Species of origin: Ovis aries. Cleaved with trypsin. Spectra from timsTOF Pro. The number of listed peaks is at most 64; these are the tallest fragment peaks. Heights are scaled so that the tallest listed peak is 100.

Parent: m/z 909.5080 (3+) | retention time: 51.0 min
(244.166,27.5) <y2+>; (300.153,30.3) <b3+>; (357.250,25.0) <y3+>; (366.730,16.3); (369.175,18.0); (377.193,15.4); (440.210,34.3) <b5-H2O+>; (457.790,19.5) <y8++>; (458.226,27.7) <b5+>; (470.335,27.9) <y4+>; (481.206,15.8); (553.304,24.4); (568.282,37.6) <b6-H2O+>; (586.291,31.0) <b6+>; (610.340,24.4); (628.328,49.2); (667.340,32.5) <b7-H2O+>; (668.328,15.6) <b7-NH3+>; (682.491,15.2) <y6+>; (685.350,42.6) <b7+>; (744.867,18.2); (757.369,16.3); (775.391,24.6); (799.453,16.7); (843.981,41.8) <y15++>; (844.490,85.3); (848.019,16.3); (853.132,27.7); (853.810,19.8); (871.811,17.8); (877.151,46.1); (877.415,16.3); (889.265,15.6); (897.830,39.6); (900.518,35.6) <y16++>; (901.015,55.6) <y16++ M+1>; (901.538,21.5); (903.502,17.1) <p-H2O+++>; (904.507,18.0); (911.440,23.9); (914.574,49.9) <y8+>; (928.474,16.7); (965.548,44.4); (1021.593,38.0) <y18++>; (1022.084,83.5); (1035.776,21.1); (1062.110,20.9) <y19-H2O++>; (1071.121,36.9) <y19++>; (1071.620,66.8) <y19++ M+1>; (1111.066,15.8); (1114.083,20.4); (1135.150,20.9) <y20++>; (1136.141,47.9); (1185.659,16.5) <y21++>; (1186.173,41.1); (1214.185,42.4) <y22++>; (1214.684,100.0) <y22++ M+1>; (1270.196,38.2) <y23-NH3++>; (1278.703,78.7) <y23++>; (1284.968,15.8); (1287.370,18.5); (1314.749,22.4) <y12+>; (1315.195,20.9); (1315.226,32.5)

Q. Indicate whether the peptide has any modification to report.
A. No, none to report.

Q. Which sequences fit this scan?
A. VAEGTQVLELPFKGDDITMVLILPK (confidence 99%)

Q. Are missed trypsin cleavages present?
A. 1, after K13.

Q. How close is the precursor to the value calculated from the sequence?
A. From the calculated m/z, 909.5065, an error of +1.7 ppm follows.

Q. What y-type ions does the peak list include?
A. y2, y3, y4, y6, y8, y12, y15, y16, y18, y19, y20, y21, y22 and y23.

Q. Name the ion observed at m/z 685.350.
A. The ion at m/z 685.350 is b7+, corresponding to the first 7 residues (VAEGTQV), charge 1+.